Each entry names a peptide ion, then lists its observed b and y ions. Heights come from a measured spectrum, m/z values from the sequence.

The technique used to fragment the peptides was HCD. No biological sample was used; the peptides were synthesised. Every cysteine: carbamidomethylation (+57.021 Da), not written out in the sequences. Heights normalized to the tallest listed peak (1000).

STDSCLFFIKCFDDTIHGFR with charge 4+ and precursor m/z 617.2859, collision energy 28
BEGIN PEAKS
- MZ=760.019|INT=1000 <y18³⁺>
- MZ=189.087|INT=530 <b2>
- MZ=721.677|INT=433 <y17³⁺>
- MZ=901.938|INT=422 <y14²⁺>
- MZ=516.268|INT=374 <y4>
- MZ=828.404|INT=340 <y13²⁺>
- MZ=698.327|INT=291 <y11²⁺>
- MZ=692.666|INT=241 <y16³⁺>
- MZ=379.209|INT=221 <y3>
- MZ=258.638|INT=200 <y4²⁺>
- MZ=754.869|INT=174 <y12²⁺>
- MZ=958.480|INT=174 <y15²⁺>
- MZ=634.280|INT=167 <y10²⁺>
- MZ=601.628|INT=155 <y14³⁺>
- MZ=639.322|INT=145 <y15³⁺>
- MZ=423.217|INT=141 <y7²⁺>
- MZ=365.703|INT=123 <y6²⁺>
- MZ=960.453|INT=91 <y8>
- MZ=552.605|INT=76 <y13³⁺>
- MZ=629.352|INT=75 <y5>
- MZ=304.114|INT=73 <b3>
- MZ=845.426|INT=72 <y7>
- MZ=793.701|INT=68 <y19³⁺>
- MZ=730.399|INT=67 <y6>
- MZ=1267.552|INT=62 <y10>
- MZ=1038.495|INT=61 <y16²⁺>
- MZ=465.887|INT=56 <y11³⁺>
- MZ=175.119|INT=48 <y1>
- MZ=315.180|INT=48 <y5²⁺>
- MZ=554.265|INT=43 <y9²⁺>
- MZ=503.582|INT=43 <y12³⁺>
- MZ=480.730|INT=36 <y8²⁺>
- MZ=600.292|INT=34 <b10²⁺>
- MZ=391.146|INT=30 <b4>
- MZ=1107.522|INT=29 <y9>
- MZ=322.187|INT=28 <y2>
- MZ=1395.647|INT=10 <y11>
END PEAKS

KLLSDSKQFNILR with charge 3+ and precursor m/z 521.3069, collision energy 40
BEGIN PEAKS
- MZ=662.398|INT=1000 <y5>
- MZ=790.457|INT=944 <y6>
- MZ=175.119|INT=483 <y1>
- MZ=515.330|INT=438 <y4>
- MZ=288.203|INT=269 <y2>
- MZ=604.325|INT=228 <y10²⁺>
- MZ=401.287|INT=200 <y3>
- MZ=503.296|INT=195 <y8²⁺>
- MZ=660.867|INT=189 <y11²⁺>
- MZ=1207.643|INT=169 <y10>
- MZ=386.732|INT=137 <b7²⁺>
- MZ=772.456|INT=136 <b7>
- MZ=1005.584|INT=134 <y8>
- MZ=918.552|INT=106 <y7>
- MZ=459.780|INT=103 <y7²⁺>
- MZ=242.186|INT=102 <b2>
- MZ=557.329|INT=92 <b5>
- MZ=1120.611|INT=89 <y9>
- MZ=355.270|INT=85 <b3>
- MZ=644.361|INT=75 <b6>
- MZ=560.809|INT=69 <y9²⁺>
- MZ=717.409|INT=52 <y12²⁺>
- MZ=442.302|INT=21 <b4>
- MZ=450.761|INT=14 <b8²⁺>
- MZ=395.732|INT=12 <y6²⁺>
- MZ=201.147|INT=9 <y3²⁺>
END PEAKS

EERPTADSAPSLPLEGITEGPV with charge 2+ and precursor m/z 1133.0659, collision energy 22
BEGIN PEAKS
- MZ=1254.596|INT=1000 <b12>
- MZ=1011.536|INT=880 <y10>
- MZ=957.427|INT=661 <b9>
- MZ=1308.705|INT=462 <y13>
- MZ=215.139|INT=369 <y2>
- MZ=502.251|INT=338 <y5>
- MZ=1026.000|INT=293 <b20²⁺>
- MZ=997.489|INT=283 <b19²⁺>
- MZ=272.160|INT=242 <y3>
- MZ=1763.881|INT=240 <b17>
- MZ=1593.776|INT=150 <b15>
- MZ=672.356|INT=141 <y7>
- MZ=882.444|INT=117 <b17²⁺>
- MZ=401.203|INT=105 <y4>
- MZ=1464.733|INT=92 <b14>
- MZ=932.968|INT=91 <b18²⁺>
- MZ=825.902|INT=83 <b16²⁺>
- MZ=1141.512|INT=80 <b11>
- MZ=801.399|INT=78 <y8>
- MZ=415.194|INT=78 <b3>
- MZ=1864.929|INT=72 <b18>
- MZ=1993.971|INT=71 <b19>
- MZ=799.358|INT=68 <b7>
- MZ=797.391|INT=67 <b15²⁺>
- MZ=886.390|INT=58 <b8>
- MZ=1650.797|INT=52 <b16>
- MZ=1466.774|INT=37 <y15>
- MZ=615.335|INT=36 <y6>
- MZ=684.331|INT=35 <b6>
- MZ=1379.742|INT=33 <y14>
- MZ=1850.938|INT=27 <y19>
- MZ=1581.801|INT=24 <y16>
- MZ=1074.526|INT=24 <b21²⁺>
- MZ=1004.023|INT=21 <y20²⁺>
- MZ=914.483|INT=18 <y9>
- MZ=1054.480|INT=17 <b10>
- MZ=1351.649|INT=14 <b13>
END PEAKS

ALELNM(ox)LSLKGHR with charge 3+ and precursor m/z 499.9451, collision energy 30
BEGIN PEAKS
- MZ=657.353|INT=1000 <y11²⁺>
- MZ=592.832|INT=682 <y10²⁺>
- MZ=185.128|INT=458 <b2>
- MZ=536.290|INT=450 <y9²⁺>
- MZ=697.410|INT=325 <y6>
- MZ=369.199|INT=246 <y3>
- MZ=175.119|INT=173 <y1>
- MZ=810.494|INT=169 <y7>
- MZ=497.294|INT=124 <y4>
- MZ=479.269|INT=114 <y8²⁺>
- MZ=610.378|INT=98 <y5>
- MZ=314.171|INT=94 <b3>
- MZ=593.829|INT=68 <b11²⁺>
- MZ=713.895|INT=54 <y12²⁺>
- MZ=957.530|INT=52 <y8>
- MZ=349.209|INT=50 <y6²⁺>
- MZ=405.751|INT=48 <y7²⁺>
- MZ=312.178|INT=45 <y2>
- MZ=1071.573|INT=32 <y9>
- MZ=305.693|INT=15 <y5²⁺>
- MZ=249.151|INT=8 <y4²⁺>
END PEAKS

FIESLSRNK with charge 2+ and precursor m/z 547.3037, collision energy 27
BEGIN PEAKS
- MZ=147.113|INT=1000 <y1>
- MZ=833.448|INT=439 <y7>
- MZ=833.452|INT=439 <b7>
- MZ=261.156|INT=230 <y2>
- MZ=261.160|INT=230 <b2>
- MZ=704.405|INT=203 <y6>
- MZ=417.227|INT=164 <y7²⁺>
- MZ=417.229|INT=164 <b7²⁺>
- MZ=473.769|INT=120 <y8²⁺>
- MZ=504.289|INT=97 <y4>
- MZ=390.202|INT=50 <b3>
- MZ=617.373|INT=49 <y5>
- MZ=477.234|INT=28 <b4>
- MZ=946.532|INT=13 <y8>
- MZ=352.706|INT=8 <y6²⁺>
- MZ=590.318|INT=7 <b5>
END PEAKS